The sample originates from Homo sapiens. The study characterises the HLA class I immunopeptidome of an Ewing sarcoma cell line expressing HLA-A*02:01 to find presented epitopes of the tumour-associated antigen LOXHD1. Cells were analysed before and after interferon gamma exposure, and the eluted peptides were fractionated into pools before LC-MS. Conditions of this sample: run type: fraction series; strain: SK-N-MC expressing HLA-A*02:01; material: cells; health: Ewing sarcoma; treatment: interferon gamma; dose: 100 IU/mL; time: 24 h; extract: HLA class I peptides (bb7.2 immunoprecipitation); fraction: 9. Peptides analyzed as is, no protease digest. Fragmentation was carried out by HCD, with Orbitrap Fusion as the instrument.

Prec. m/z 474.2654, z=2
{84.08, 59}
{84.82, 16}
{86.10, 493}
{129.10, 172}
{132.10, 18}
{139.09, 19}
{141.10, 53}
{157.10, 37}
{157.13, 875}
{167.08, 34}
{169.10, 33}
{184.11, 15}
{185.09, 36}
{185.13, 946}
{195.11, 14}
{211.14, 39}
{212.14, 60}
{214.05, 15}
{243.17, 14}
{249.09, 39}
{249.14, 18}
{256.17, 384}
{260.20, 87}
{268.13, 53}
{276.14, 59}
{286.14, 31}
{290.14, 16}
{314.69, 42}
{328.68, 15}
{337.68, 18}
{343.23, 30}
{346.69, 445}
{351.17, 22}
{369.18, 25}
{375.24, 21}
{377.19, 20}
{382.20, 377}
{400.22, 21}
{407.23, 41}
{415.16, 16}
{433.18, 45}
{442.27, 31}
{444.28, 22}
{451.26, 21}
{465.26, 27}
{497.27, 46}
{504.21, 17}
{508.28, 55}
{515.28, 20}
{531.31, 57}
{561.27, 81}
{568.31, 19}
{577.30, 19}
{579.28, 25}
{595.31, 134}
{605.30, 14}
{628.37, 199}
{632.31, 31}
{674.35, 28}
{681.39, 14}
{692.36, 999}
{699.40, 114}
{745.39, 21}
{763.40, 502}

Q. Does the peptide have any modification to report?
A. Yes. Modification list: oxidation on M7.

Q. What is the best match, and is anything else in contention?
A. {"ALAPSTM(+15.99)KI": "99%"}

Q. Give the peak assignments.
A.
ion	m/z
y6	692.36
b2	185.13
a2	157.13
y7	763.40
Imm-L/I	86.10
y6²⁺	346.69
b3	256.17
y7²⁺	382.20
y6-CH4SO	628.37
y5	595.31
y7-CH4SO	699.40
y2	260.20
int(PSTM(+15.99)K)	561.27
int(M(+15.99)K)	276.14
Imm-K-NH3	84.08
y5-CH4SO	531.31
y4	508.28
int(PST-H2O)	268.13
int(AP-CO)	141.10
int(PSTM(+15.99))	433.18
y6-CH4SO²⁺	314.69
y3	407.23
int(TM(+15.99))	249.09
int(PS-CO)	157.10
int(PS)	185.09
int(PS-H2O)	167.08
int(AP)	169.10
p-CH4SO²⁺	442.27
int(PST)	286.14
y3-CH4SO	343.23
y6-H2O	674.35
p-H2O²⁺	465.26
y4-CH4SO	444.28
y7-H2O	745.39
int(TM(+15.99)K)	377.19
y5-H2O	577.30
y6-H2O²⁺	337.68
y1	132.10
y2-NH3	243.17

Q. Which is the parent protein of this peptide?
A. Actin, cytoplasmic 2 (ACTG1, P63261), residues 319 to 327; it is shared, with other genes numbering 5.

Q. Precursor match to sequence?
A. Calculated m/z 474.2652 implies an error of +0.5 ppm.

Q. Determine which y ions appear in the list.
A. y1, y2, y3, y4, y5, y6 and y7.